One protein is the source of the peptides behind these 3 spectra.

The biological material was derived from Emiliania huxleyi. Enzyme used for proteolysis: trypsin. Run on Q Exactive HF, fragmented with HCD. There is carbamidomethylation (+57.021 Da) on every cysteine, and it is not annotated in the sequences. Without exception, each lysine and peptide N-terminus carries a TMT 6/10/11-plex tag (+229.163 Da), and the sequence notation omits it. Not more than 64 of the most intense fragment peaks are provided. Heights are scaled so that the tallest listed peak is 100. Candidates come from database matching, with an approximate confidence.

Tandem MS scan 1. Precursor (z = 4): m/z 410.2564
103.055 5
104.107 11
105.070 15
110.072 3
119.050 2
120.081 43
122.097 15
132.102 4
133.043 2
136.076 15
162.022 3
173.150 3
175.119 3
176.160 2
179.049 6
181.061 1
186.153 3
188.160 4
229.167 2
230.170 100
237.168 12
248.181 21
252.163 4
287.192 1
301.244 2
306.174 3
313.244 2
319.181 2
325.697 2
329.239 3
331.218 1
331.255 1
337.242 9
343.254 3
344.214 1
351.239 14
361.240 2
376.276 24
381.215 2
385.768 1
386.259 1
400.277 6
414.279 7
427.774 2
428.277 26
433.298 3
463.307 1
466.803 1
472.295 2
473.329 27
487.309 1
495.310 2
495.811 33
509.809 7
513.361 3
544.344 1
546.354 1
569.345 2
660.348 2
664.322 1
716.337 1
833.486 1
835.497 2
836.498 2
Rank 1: GGKPGYFPK
Certainty: secure
Assignments: 376.276 -> y1+, 473.329 -> y2+, 237.168 -> y2++, 287.192 -> b1+, 344.214 -> b2+, 351.239 -> b3++, 428.277 -> b5++, 509.809 -> b6++, 120.081 -> imm(F), 136.076 -> imm(Y), 230.170 -> intact tag

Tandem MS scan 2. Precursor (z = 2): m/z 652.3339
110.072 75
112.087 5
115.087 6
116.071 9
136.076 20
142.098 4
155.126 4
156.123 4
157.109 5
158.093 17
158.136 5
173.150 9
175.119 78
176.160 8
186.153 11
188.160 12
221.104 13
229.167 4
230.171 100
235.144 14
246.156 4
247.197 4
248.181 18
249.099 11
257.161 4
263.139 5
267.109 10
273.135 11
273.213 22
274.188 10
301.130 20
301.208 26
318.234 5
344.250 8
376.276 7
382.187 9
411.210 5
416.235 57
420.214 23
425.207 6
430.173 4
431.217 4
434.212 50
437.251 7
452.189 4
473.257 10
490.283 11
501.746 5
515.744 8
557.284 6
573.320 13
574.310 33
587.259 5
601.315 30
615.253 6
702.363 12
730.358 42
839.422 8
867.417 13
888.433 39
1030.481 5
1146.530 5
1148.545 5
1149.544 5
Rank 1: ADGQEHYVR
Certainty: secure
Assignments: 175.119 -> y1+, 274.188 -> y2+, 437.251 -> y3+, 574.310 -> y4+, 888.433 -> y7+, 301.208 -> b1+, 416.235 -> b2+, 473.257 -> b3+, 601.315 -> b4+, 730.358 -> b5+, 867.417 -> b6+, 434.212 -> b6++, 1030.481 -> b7+, 515.744 -> b7++, 157.109 -> y1-H2O+, 158.093 -> y1-NH3+, 257.161 -> y2-NH3+, 557.284 -> y4-NH3+, 425.207 -> b6-H2O++, 273.213 -> a1+, 573.320 -> a4+, 702.363 -> a5+, 839.422 -> a6+, 235.144 -> internal YV-CO, 249.099 -> internal EH-H2O, 263.139 -> internal YV, 267.109 -> internal EH, 273.135 -> internal HY-CO, 301.130 -> internal HY, 430.173 -> internal EHY, 452.189 -> internal GQEH, 110.072 -> imm(H), 112.087 -> imm(R-NH3), 136.076 -> imm(Y), 230.171 -> intact tag

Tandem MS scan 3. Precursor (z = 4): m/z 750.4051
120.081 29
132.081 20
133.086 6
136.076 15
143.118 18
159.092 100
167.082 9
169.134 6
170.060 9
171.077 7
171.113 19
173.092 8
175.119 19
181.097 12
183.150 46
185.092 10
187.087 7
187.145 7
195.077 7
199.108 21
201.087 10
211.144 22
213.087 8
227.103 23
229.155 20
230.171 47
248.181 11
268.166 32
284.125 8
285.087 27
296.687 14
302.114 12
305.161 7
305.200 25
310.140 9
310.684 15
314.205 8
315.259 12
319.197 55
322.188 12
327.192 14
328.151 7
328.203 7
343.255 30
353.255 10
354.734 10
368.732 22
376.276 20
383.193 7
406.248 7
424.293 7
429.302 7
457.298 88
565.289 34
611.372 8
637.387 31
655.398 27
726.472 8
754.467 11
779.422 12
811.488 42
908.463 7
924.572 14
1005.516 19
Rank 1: LNPTVGLWDPLGIAETSPETIGWFR
Certainty: secure
Assignments: 175.119 -> y1+, 322.188 -> y2+, 565.289 -> y4+, 779.422 -> y6+, 908.463 -> y7+, 1005.516 -> y8+, 343.255 -> b1+, 457.298 -> b2+, 655.398 -> b4+, 754.467 -> b5+, 811.488 -> b6+, 924.572 -> b7+, 305.161 -> y2-NH3+, 637.387 -> b4-H2O+, 315.259 -> a1+, 429.302 -> a2+, 726.472 -> a5+, 143.118 -> internal GL-CO, 167.082 -> internal SP-H2O, 171.113 -> internal GL, 173.092 -> internal AE-CO, 181.097 -> internal PT-H2O, 183.150 -> internal PL-CO, 185.092 -> internal SP, 199.108 -> internal PT, 201.087 -> internal AE, 211.144 -> internal PL, 213.087 -> internal DP, 227.103 -> internal PE, 268.166 -> internal PLG, 302.114 -> internal WD, 310.140 -> internal PET-H2O, 328.151 -> internal PET, 383.193 -> internal DPLG, 120.081 -> imm(F), 159.092 -> imm(W), 230.171 -> intact tag

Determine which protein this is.
Light harvesting protein (Lhcf21_1, R1CGG7).

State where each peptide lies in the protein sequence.
LNPTVGLWDPLGIAETSPETIGWFR (32-56), ADGQEHYVR (140-148), GGKPGYFPK (149-157).

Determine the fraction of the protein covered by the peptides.
In residues: 43 of 260, or 17%.